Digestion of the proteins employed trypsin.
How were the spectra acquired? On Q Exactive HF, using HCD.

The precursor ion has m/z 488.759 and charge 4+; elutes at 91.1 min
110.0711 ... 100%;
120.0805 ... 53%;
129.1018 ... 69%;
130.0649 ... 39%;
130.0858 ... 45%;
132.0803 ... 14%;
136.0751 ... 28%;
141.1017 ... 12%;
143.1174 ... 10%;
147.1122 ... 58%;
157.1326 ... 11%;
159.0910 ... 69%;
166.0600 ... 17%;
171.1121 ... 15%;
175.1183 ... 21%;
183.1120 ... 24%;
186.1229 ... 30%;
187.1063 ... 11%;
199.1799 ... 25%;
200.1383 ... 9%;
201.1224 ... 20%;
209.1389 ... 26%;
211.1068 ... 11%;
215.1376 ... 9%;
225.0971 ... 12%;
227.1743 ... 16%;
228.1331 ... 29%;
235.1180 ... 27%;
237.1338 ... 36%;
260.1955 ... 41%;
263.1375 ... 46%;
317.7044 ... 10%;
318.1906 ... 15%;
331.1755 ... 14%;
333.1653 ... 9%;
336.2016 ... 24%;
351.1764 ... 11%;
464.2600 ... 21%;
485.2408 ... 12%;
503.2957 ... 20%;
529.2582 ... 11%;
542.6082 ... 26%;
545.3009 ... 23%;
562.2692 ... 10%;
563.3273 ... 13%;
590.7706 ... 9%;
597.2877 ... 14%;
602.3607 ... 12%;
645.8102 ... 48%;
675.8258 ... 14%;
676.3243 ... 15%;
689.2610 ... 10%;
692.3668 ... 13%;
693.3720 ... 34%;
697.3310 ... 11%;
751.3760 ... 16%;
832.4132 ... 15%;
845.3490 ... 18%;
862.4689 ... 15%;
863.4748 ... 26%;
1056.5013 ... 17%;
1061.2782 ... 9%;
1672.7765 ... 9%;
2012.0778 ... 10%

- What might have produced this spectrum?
  LNVHVVPHSHDDVGWLK
Match confidence: 99%

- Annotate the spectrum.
  110.0711 [imm(H)]; 129.1018 [y1-H2O]; 130.0858 [y1-NH3]; 147.1122 [y1]; 159.0910 [imm(W)]; 200.1383 [a2]; 211.1068 [b2-NH3]; 228.1331 [b2]; 260.1955 [y2]; 336.2016 [internal VHV]; 351.1764 [internal NVH]; 464.2600 [b4]; 485.2408 [y8++]; 503.2957 [y4]; 542.6082 [y14+++]; 563.3273 [b5]; 597.2877 [y10++]; 602.3607 [y5]; 645.8102 [y11++]; 675.8258 [b12++]; 676.3243 [b12++ iso1]; 689.2610 [internal PHSHDD]; 832.4132 [y7]; 1056.5013 [y9]

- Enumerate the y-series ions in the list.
  y1, y2, y4, y5, y7, y8, y9, y10, y11 and y14.

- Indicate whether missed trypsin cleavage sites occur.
  It has none.